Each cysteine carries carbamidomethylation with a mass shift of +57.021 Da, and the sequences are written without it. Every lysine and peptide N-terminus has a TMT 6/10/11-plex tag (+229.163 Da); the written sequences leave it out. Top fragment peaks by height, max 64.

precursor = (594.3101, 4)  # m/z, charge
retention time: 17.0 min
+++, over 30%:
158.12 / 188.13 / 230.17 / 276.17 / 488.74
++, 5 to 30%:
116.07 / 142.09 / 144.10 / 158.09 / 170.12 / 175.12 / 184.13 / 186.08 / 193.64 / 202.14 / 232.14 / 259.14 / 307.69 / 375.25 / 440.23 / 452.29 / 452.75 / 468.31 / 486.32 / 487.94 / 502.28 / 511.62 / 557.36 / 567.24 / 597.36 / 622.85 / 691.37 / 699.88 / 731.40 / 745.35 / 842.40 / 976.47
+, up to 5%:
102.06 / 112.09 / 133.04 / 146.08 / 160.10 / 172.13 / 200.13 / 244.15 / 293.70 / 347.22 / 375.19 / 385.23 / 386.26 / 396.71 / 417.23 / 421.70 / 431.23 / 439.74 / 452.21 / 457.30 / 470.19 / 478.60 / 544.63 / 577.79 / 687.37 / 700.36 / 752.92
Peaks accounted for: 175.12 (y1 +R), 276.17 (y2 +T), 745.35 (y7), 842.40 (y8 +P), 421.70 (y8^2+), 699.88 (y11^2+ +QKA), 193.64 (b1^2+ +R), 307.69 (b3^2+ +VE), 431.23 (b5^2+ +CS), 976.47 (b6 +D), 488.74 (b6^2+), 731.40 (b8^2+ +QK), 487.94 (b8^3+), 511.62 (b9^3+ +A), 700.36 (b15^3+), 158.09 (y1-NH3), 259.14 (y2-NH3), 691.37 (y11-NH3^2+), 468.31 (b2-NH3), 597.36 (b3-NH3), 452.21 (int(PPAGE)), 470.19 (int(PAGED)), 486.32 (int(QK)), 557.36 (int(QKA)), 567.24 (int(PPAGED)), 102.06 (imm. E), 112.09 (imm. R-NH3), 133.04 (imm. C(cam)), 230.17 (whole tag)
ID: RVECSDQKAPPAGEDTR
P(correct): 99%
Theoretical neutral mass: 2373.2113 Da
Precursor error: +0.0 ppm
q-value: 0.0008
Species: Mus musculus
Measured neutral mass: 2373.211 Da
Order not fixed by the main ion series: V2-E3, C4-S5, Q7-K8, P11-D15

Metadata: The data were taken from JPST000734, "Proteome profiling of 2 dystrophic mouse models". The sample was obtained from Mus musculus. Experimental condition: strain: C57BL/6 background; material: tibialis anterior muscle; health: mixed: healthy and Duchenne muscular dystrophy models; time: 80 weeks of age; multiplexed genotypes: wild type, mdx, mdx52 (3 mice each); fraction: IEF fraction 59. enzyme=trypsin. Spectra were recorded on Q Exactive using HCD fragmentation.